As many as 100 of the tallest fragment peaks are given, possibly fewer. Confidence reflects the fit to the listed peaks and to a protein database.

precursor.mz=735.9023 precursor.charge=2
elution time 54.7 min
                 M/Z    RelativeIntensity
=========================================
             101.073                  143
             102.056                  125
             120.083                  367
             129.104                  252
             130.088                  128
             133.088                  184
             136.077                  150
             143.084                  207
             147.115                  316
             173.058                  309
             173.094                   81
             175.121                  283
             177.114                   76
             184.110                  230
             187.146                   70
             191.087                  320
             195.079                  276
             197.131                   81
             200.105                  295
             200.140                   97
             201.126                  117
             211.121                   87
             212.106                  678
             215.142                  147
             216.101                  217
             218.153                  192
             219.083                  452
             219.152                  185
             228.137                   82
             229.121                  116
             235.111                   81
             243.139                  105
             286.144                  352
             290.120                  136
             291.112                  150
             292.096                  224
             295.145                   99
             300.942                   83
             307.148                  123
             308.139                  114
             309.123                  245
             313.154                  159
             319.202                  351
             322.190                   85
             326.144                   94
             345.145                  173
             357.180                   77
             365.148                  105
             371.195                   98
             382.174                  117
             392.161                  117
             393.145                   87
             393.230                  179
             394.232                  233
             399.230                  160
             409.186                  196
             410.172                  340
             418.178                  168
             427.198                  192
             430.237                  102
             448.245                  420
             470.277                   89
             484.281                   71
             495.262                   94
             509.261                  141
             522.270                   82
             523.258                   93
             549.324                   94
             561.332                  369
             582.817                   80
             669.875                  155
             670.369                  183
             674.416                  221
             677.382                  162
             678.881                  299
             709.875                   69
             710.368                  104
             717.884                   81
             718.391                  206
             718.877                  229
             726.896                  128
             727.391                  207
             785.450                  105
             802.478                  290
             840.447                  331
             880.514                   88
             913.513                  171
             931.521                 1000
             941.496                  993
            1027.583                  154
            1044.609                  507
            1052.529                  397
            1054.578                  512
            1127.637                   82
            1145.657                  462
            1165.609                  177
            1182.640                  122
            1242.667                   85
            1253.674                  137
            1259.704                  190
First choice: NPNTIEQIIETAK, very high
Intensity explained: 52%; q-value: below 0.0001; Residues the ladder does not order: none
Ion assignments:
imm. Q: 101.07
imm. E: 102.06
y1-H2O: 129.10
y1-NH3: 130.09
y1: 147.12
internal TA: 173.09
a2: 184.11
internal TI-CO: 187.15
b2-NH3: 195.08
internal TI-H2O: 197.13
y2-H2O: 200.14
y2-NH3: 201.13
b2: 212.11
internal TI: 215.14
internal NT: 216.10
y2: 218.15
internal IE: 243.14
internal PNT-H2O: 295.15
b3-H2O: 308.14
b3-NH3: 309.12
internal PNT: 313.15
y3: 319.20
internal IEQ: 371.20
y7-NH3(2+): 393.23
b4-H2O: 409.19
b4-NH3: 410.17
b4: 427.20
y4-H2O: 430.24
y4: 448.25
internal IEQI: 484.28
b5-H2O: 522.27
b5-NH3: 523.26
y5: 561.33
y12-H2O(2+): 669.88
y12-NH3(2+): 670.37
y6: 674.42
y12(2+): 678.88
prec-H2O(2+): 726.90
prec-NH3(2+): 727.39
y7-NH3: 785.45
y7: 802.48
y8-H2O: 913.51
y8: 931.52
y9-NH3: 1027.58
y9: 1044.61
y10-H2O: 1127.64
y10: 1145.66
y11-NH3: 1242.67
y11: 1259.70

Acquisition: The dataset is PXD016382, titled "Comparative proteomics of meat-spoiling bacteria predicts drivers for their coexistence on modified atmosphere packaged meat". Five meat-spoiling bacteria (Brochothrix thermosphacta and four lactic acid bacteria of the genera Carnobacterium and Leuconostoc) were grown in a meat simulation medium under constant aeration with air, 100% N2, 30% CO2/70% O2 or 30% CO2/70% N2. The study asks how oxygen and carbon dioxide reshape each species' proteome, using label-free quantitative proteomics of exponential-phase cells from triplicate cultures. Recorded for this sample: material: bacterial cells; medium: meat simulation medium; time: exponential growth phase. The protease here was trypsin. Instrument: Q Exactive HF-X, HCD.